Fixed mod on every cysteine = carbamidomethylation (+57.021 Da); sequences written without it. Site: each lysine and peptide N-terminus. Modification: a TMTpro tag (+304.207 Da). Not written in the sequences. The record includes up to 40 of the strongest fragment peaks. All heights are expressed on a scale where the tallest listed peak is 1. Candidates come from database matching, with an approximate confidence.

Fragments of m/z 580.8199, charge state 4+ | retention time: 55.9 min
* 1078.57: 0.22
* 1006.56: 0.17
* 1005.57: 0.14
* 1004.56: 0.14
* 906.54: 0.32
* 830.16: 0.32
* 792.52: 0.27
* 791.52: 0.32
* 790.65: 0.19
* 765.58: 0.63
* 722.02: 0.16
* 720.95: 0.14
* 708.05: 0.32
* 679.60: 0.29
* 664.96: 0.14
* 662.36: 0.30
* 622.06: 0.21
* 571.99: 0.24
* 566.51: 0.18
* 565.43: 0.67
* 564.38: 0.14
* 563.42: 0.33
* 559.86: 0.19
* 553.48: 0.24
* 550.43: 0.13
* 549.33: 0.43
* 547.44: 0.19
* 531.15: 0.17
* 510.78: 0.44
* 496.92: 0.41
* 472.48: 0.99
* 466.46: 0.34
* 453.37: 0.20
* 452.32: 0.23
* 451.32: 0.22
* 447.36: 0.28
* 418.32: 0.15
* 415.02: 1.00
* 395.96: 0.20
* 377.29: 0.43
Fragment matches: y5 662.36; y12(2+) 708.05; y12(3+) 472.48; y13(2+) 765.58; y13(3+) 510.78; b1 418.32; b2 547.44; b4 791.52; b5 906.54; b12(2+) 830.16
Sequences that fit:
* LELMDIIAENVLSEDRR (confidence 45%)

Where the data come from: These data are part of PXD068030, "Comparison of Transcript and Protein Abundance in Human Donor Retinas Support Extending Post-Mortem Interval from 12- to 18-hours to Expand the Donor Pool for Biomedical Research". Material from Homo sapiens was analysed. Sample conditions: material: retina (macular punch inferior to fovea); mixed in multiplex: post-mortem interval 12 h and 18 h, 7 donors; fraction: high pH fraction 29% acetonitrile. The enzyme used for digestion was trypsin. Acquisition details: instrument Orbitrap Eclipse, fragmentation CID. MS2 resolution: low (0.5 m/z tolerance).